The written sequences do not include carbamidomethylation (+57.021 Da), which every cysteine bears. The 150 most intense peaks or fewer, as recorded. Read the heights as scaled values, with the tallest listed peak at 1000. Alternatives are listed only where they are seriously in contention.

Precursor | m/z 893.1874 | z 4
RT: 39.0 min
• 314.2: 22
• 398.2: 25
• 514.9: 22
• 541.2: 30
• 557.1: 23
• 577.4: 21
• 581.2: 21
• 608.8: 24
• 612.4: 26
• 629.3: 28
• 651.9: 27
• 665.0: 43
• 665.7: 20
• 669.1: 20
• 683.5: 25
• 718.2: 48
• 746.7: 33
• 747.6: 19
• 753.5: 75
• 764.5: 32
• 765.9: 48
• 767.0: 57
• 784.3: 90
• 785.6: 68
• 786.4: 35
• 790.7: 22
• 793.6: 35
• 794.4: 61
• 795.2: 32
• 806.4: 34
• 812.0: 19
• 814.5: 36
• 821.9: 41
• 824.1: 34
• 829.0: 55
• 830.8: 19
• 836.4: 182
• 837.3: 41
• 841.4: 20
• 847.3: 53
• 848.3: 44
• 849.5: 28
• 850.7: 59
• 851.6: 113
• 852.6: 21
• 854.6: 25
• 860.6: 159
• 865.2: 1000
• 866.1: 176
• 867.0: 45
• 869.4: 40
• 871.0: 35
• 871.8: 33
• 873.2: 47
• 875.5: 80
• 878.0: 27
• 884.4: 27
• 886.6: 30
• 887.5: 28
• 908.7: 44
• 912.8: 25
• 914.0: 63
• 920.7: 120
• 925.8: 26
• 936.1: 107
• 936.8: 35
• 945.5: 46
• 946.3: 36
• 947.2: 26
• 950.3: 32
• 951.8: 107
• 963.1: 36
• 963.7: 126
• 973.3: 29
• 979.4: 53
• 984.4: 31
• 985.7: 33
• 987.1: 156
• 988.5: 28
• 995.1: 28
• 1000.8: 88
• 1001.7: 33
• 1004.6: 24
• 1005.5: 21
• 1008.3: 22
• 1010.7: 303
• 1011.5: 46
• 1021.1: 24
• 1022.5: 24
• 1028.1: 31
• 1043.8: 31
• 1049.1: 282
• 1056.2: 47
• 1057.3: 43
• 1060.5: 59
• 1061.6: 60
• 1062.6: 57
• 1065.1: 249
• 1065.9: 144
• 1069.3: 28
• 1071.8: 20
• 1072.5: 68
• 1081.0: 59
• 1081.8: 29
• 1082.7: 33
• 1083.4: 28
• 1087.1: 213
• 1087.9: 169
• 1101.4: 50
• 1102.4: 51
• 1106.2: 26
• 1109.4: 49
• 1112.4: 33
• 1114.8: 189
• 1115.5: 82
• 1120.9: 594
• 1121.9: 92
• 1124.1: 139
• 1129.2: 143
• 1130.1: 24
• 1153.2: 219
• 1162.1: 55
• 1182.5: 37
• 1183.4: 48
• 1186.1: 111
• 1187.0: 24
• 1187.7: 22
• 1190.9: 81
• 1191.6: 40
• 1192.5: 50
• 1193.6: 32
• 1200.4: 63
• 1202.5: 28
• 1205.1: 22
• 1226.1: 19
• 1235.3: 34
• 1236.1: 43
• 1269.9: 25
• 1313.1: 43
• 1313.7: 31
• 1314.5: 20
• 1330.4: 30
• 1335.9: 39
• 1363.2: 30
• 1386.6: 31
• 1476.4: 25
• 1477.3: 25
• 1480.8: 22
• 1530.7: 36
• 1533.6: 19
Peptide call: LPTNDAAECEVIKEEVAGLSDHMNVEVMEIVK
Confidence: near certain, 99%
Modifications: only the fixed ones | Molecular formula: C151H249N39O54S3 | Calculated monoisotopic mass: 3568.7099 Da | Explained intensity: 30% | Bonds covered: 16 of 31 | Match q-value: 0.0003 | Protein: Electron transfer flavoprotein subunit alpha (B2M23_01170, A0A0U3GD27) | Species: Eubacterium limosum | Residues whose order the peaks leave open: E8-E10, E15-L19, S20-H22, N24-E26, V27-K32
Fragment annotation: 541.2: b5, 612.4: b6, 683.5: b7, 784.3: a8, 951.8: b26^3, 987.1: y26^3, 1000.8: y18^2, 1010.7: y27^3, 1049.1: y28^3, 1060.5: y9, 1065.1: y19^2, 1087.1: y29^3, 1101.4: b10, 1120.9: y30^3, 1129.2: y20^2, 1153.2: y31^3, 1186.1: y21^2, 1191.6: y10, 1200.4: b11, 1313.7: b12, 1530.7: y13

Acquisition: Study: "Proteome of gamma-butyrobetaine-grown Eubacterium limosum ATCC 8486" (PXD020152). The origin of the sample is Eubacterium limosum. The sample: strain: ATCC 8486; genome: CP019962.1; material: cells; treatment: gamma-butyrobetaine as growth substrate; dose: 50 mM; medium: defined anaerobic low salt medium. Protease used: trypsin. Tandem mass spectra were obtained on Orbitrap Fusion. Fragments were measured at unit resolution, so match them within 0.5 m/z.